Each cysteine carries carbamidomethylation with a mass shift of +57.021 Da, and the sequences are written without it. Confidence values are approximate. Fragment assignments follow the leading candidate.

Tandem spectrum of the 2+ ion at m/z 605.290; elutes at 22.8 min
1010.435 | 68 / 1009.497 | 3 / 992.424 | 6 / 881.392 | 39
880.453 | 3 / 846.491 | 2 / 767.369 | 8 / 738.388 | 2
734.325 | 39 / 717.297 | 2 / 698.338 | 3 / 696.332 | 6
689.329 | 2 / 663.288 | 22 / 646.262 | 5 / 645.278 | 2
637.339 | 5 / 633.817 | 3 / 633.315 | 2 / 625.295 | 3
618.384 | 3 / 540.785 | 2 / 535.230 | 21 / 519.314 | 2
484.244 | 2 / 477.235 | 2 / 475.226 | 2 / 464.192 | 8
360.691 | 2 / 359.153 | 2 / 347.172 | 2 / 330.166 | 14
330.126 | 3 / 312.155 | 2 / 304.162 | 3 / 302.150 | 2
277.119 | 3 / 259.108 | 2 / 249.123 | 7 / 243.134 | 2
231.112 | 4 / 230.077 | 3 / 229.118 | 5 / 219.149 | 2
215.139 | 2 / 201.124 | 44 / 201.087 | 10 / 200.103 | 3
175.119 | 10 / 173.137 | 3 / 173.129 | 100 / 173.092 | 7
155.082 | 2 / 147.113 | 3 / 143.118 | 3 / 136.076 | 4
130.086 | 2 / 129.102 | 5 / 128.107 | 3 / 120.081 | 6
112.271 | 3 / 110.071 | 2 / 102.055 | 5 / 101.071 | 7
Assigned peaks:
- 102.055: immonium E
- 136.076: immonium Y
- 173.092: a2
- 175.119: y1
- 201.087: b2
- 304.162: y2
- 330.126: b3
- 625.295: y5
- 696.332: y6
- 767.369: y7
- 880.453: y8
- 1009.497: y9
Plausible peptides:
1. AEELAATYGER, 90%
Mods: none; Chemical formula: C51H80N14O20; Intensity explained: 12%; Precursor neutral mass: 1208.565 Da

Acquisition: For digestion, trypsin was used. Instrument: Orbitrap Exploris 480 (fragmentation by HCD).